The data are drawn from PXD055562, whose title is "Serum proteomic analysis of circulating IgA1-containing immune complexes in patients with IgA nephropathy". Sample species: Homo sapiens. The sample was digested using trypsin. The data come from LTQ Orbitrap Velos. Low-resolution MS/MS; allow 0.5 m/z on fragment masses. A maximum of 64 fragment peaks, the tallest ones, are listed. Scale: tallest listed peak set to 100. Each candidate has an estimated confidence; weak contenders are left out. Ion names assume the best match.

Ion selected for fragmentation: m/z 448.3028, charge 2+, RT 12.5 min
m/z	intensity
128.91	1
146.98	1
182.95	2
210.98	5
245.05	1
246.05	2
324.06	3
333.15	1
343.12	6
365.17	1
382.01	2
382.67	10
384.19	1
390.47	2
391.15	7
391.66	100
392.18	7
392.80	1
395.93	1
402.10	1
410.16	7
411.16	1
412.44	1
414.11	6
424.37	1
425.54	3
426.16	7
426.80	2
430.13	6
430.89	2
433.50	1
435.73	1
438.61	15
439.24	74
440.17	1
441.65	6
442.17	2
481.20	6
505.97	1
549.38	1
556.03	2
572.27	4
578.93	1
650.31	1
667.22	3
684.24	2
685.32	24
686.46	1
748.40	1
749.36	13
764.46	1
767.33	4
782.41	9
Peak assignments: 182.95: a2 | 210.98: b2 | 324.06: b3 | 343.12: y6++ | 382.67: y7-H2O++ | 391.66: y7++ | 426.16: y4-H2O | 439.24: p-H2O++ | 572.27: y5 | 685.32: y6 | 686.46: y6 iso1 | 749.36: b7 | 782.41: y7
Sequence: IPLKPTVK - 0.99
Chemical formula: C43H78N10O10 | Matched intensity: 70% | Bonds covered: 4 of 7 | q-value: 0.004 | Termini: one end was not made by the enzyme | Order not shown by the fragments: K4-V7